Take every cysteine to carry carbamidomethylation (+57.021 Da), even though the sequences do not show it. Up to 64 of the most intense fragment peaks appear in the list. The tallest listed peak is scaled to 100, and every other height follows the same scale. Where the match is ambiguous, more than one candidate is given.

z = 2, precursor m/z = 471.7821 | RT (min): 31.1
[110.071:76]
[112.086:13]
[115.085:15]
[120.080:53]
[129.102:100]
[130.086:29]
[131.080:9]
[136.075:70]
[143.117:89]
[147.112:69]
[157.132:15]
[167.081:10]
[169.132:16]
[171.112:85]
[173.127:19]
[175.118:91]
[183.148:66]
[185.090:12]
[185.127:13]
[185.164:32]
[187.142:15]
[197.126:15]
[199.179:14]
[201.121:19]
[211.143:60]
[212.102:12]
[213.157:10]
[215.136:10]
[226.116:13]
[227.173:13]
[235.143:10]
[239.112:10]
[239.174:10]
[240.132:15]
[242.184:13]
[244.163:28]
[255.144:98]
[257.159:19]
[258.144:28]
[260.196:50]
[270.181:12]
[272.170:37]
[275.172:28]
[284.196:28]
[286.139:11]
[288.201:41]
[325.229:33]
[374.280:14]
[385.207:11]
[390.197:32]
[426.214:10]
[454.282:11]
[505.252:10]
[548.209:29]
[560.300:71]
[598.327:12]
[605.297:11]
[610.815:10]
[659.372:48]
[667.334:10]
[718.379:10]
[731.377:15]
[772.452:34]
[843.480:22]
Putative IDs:
1. VALVGIDQK 0.99
Formula: C42H75N11O13
Precursor mass error: -5.2 ppm
Matched intensity: 37%
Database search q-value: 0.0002
Observed mass: 941.550 Da
Fragment ions:
129.10  y1-H2O
130.09  y1-NH3
143.12  a2
147.11  y1
171.11  b2
257.16  y2-H2O
258.14  y2-NH3
270.18  internal LVG
275.17  y2
284.20  b3
286.14  internal GID
385.21  internal VGID
390.20  y3
560.30  y5
659.37  y6
772.45  y7

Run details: Proteolysis: trypsin. Instrument: Orbitrap Exploris 480; fragmentation: HCD.